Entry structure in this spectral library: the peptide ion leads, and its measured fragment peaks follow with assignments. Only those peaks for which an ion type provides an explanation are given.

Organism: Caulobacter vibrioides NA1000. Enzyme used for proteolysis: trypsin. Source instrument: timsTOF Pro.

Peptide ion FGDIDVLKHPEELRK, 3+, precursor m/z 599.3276
320.123 / 136 b3
401.164 / 25 int. GDID
405.213 / 63 a4
416.297 / 28 y3
433.212 / 17 b4
443.212 / 16 int. DIDV
513.277 / 18 b9²⁺
518.797 / 46 y8²⁺
548.235 / 49 b5
647.304 / 28 b6
674.383 / 61 y5
771.437 / 507 y6
787.444 / 27 y13-H2O²⁺
888.485 / 15 b8
908.494 / 227 y7
1007.523 / 29 b9-H2O
1036.590 / 25 y8
1037.599 / 28 y8 M+1
1149.675 / 172 y9
1248.743 / 86 y10
1363.770 / 405 y11
1476.856 / 233 y12
1591.883 / 244 y13
1648.902 / 465 y14
1795.971 / 1000 parent
Assignment confidence: 99%

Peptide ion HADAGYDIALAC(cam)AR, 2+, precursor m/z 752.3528
324.128 / 20 b3
395.165 / 19 b4
406.187 / 11 y3
518.260 / 23 y9-NH3²⁺
590.302 / 44 y5
661.344 / 23 y6
730.273 / 17 b7
774.430 / 26 y7
843.365 / 27 b8
889.450 / 19 y8
914.401 / 11 b9
1052.522 / 10 y9
1109.541 / 18 y10
1180.592 / 91 y11
1295.616 / 35 y12
1366.641 / 11 y13
1503.700 / 1000 parent
Assignment confidence: 99%

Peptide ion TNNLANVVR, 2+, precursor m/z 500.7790
216.097 / 55 b2
257.160 / 17 y2-NH3
274.186 / 49 y2
285.155 / 21 int. ANV
299.170 / 19 int. NLA
312.129 / 14 b3-H2O
313.113 / 52 b3-NH3
330.139 / 121 b3
342.176 / 15 int. NNL
373.255 / 68 y3
413.214 / 10 int. NNLA
415.227 / 28 a4
426.198 / 23 b4-NH3
443.223 / 35 b4
470.270 / 39 y4-NH3
487.298 / 333 y4
497.234 / 15 b5-NH3
558.335 / 1000 y5
654.391 / 11 y6-NH3
671.418 / 361 y6
768.436 / 98 y7-NH3
785.461 / 529 y7
882.478 / 67 y8-NH3
899.500 / 43 y8
Assignment confidence: 99%

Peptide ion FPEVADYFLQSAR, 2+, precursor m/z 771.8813
227.101 / 35 int. PE
229.117 / 13 int. EV
245.128 / 56 b2
326.169 / 82 int. PEV
333.188 / 45 y3
374.171 / 189 b3
397.206 / 49 int. PEVA
445.243 / 75 a4
461.243 / 72 y4
473.240 / 116 b4
512.233 / 46 int. PEVAD
544.275 / 62 b5
574.329 / 83 y5
659.302 / 71 b6
689.338 / 12 y12-H2O²⁺
721.399 / 135 y6
762.879 / 47 parent-H2O²⁺
763.367 / 11 parent-NH3²⁺
794.367 / 13 a7
822.362 / 28 b7
884.457 / 137 y7
999.483 / 139 y8
1070.524 / 260 y9
1082.519 / 13 b9
1169.592 / 112 y10
1280.632 / 18 y11-H2O
1298.629 / 73 y11
1377.676 / 27 y12-H2O
1395.688 / 363 y12
1542.758 / 1000 parent
Assignment confidence: 99%